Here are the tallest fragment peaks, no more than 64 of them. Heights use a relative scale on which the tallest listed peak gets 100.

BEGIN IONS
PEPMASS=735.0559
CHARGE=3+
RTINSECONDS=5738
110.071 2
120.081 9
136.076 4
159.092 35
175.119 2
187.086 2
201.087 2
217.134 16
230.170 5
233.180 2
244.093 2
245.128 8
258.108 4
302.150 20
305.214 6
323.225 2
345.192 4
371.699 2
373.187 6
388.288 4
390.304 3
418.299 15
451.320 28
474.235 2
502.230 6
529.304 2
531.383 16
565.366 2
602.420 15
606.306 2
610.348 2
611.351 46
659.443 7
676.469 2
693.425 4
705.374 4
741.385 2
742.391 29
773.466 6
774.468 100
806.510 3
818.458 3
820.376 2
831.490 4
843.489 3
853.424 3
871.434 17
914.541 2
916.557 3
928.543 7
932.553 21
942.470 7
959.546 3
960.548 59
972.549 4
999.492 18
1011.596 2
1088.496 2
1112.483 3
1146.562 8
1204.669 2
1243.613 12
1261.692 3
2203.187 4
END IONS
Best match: [TMTpro]-LLAGDWPFGAEMC[Carbamidomethyl]K[TMTpro] - almost certain
Elemental formula: C88[13C]14H157N19[15N]4O26S2; Monoisotopic mass: 2202.1463 Da; Intensity explained: 85%; Bond coverage: 13 of 13; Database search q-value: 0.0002; Source protein: Endothelin receptor type B (Ednrb, P21451); Observed mass: 2202.146 Da; Residues whose order the peaks leave open: none
Fragment annotation:
120.08,imm F
159.09,imm W
201.09,internal AE
217.13,internal PF-CO
244.09,internal AGD
245.13,internal PF
258.11,internal GAE
302.15,internal PFG
305.21,tag ion
371.70,y3++
373.19,internal PFGA
390.30,a1
418.30,b1
451.32,y1
502.23,internal PFGAE
531.38,b2
602.42,b3
611.35,y2
659.44,b4
742.39,y3
774.47,b5
853.42,y4-H2O
871.43,y4
932.55,a6
942.47,y5
960.55,b6
999.49,y6
1146.56,y7
1204.67,b8
1243.61,y8
1261.69,b9

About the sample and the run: The sample was sourced from Rattus norvegicus. Sample details: material: hippocampus; time: young adult (8 weeks old at start); tmt mix: ethanol gavage and water gavage rats; fraction: 14. Digest: trypsin. Acquired on Q Exactive HF.